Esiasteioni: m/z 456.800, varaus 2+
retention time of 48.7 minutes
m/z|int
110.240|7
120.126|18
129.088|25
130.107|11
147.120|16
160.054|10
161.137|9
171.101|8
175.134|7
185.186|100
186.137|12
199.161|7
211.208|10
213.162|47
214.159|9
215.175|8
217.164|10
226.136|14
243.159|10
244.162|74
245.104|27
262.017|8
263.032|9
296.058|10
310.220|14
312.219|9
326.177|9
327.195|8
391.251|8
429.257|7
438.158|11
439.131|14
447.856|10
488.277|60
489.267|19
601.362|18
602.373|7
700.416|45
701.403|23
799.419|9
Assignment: LVVLPFPK (prob. 85%)
Formula: C47H77N9O9
Monoisotopic mass: 911.5844 Da
Matched intensity: 35%
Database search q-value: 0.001
Protein: Fetuin-B (FETUB, Q9UGM5)
Measured neutral mass: 911.585 Da
Residues whose order the peaks leave open: L1-V2, P5-F6, P7-K8
Marked peaks: 213.16 [b2] | 244.16 [y2] | 312.22 [b3] | 488.28 [y4] | 601.36 [y5] | 602.37 [y5 13C] | 700.42 [y6]

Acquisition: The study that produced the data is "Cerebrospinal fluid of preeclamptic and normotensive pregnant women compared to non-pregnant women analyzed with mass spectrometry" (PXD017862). This one is from Homo sapiens. Recorded for this sample: material: cerebrospinal fluid; clinical group: preeclampsia. Enzymatic digestion was performed using trypsin. Instrument of acquisition: Orbitrap Fusion Lumos.